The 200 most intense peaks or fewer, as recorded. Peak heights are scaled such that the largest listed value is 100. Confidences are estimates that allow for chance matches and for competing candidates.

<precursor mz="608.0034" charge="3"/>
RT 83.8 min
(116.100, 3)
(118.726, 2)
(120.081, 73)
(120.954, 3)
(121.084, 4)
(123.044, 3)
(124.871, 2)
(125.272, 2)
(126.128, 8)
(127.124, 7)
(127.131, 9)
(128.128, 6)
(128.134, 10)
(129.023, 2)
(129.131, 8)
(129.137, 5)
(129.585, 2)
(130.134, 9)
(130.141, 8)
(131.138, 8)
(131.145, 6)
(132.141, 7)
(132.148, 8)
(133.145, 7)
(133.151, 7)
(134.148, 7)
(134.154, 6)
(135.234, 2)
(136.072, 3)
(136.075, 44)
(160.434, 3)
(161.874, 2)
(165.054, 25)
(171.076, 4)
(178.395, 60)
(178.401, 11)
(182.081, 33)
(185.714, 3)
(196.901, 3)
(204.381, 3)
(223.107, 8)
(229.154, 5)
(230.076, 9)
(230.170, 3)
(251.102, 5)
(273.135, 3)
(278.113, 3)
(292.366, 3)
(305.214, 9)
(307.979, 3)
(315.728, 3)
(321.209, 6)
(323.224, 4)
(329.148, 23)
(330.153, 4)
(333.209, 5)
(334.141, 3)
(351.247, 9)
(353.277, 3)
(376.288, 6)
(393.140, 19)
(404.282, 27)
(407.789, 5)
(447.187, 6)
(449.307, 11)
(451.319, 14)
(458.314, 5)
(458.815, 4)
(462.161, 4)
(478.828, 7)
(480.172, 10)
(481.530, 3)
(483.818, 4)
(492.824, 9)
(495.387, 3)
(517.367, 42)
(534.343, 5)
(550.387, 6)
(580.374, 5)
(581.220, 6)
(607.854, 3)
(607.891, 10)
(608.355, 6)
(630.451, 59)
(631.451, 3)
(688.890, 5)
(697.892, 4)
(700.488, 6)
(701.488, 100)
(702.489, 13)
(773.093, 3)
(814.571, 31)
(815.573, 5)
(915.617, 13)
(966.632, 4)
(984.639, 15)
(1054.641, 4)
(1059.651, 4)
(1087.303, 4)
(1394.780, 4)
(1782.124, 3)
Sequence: [TMTpro]-VLLALTSYNDVFY (prob. 99%)
Modifications: a TMTpro tag on the N-terminus
Formula: C81[13C]7H133N15[15N]2O24
Theoretical neutral mass: 1820.9885 Da
Explained intensity: 67%
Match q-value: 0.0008
Protein: Glutathione-independent glyoxalase HSP31 (HSP31, Q04432)
Species: Saccharomyces cerevisiae
Observed mass: 1820.988 Da
Peptide ends: one end was not made by the enzyme
Matched peaks: 182.081 y1, 329.148 y2, 404.282 b1, 517.367 b2, 630.451 b3, 701.488 b4, 814.571 b5, 915.617 b6, 1394.780 b10, 984.639 b7-H2O, 376.288 a1, 223.107 internal SY-CO, 230.076 internal ND, 251.102 internal SY, 278.113 internal YN, 393.140 internal YND, 480.172 internal SYND, 120.081 immonium F, 136.075 immonium Y, 305.214 tag ion, 126.128 reporter, 127.124 reporter, 127.131 reporter, 128.128 reporter, 128.134 reporter, 129.131 reporter, 129.137 reporter, 130.134 reporter, 130.141 reporter, 131.138 reporter, 131.145 reporter, 132.141 reporter, 132.148 reporter, 133.145 reporter, 133.151 reporter, 134.148 reporter, 134.154 reporter, 121.084 immonium F isotope, 330.153 y2 isotope, 631.451 b3 isotope, 702.489 b4 isotope, 815.573 b5 isotope

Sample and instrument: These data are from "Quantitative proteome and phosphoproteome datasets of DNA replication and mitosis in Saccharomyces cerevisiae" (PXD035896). The sample was prepared from Saccharomyces cerevisiae. Sample details: strain: W303; material: cells; genotype: wild type; medium: YEPD (yeast extract, peptone, glucose); method: TMT isobaric labelling. Protein digestion was performed with trypsin. These are HCD spectra.